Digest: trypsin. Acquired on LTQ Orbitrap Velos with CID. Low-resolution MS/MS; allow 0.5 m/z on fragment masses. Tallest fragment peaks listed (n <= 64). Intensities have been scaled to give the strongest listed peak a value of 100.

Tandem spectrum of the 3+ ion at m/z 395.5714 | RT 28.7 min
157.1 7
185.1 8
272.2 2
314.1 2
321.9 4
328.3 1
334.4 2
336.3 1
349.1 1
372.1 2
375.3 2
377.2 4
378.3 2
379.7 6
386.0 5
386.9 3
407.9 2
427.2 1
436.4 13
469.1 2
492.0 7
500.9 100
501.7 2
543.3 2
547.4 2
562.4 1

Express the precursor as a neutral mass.
1183.692 Da, calculated as (m/z − 1.00728) × 3.

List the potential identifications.
AIELSKPGTLR, high, 99%

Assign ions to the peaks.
[(543.3, "y5"), (379.7, "y7^2+"), (436.4, "y8^2+"), (500.9, "y9^2+"), (185.1, "b2"), (321.9, "b6^2+")]

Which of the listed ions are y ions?
y5, y7, y8 and y9.

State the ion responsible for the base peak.
The peak at m/z 500.9 is assigned to y9^2+, which represents the last 9 residues (ELSKPGTLR), charge 2+.

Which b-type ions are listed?
b2 and b6.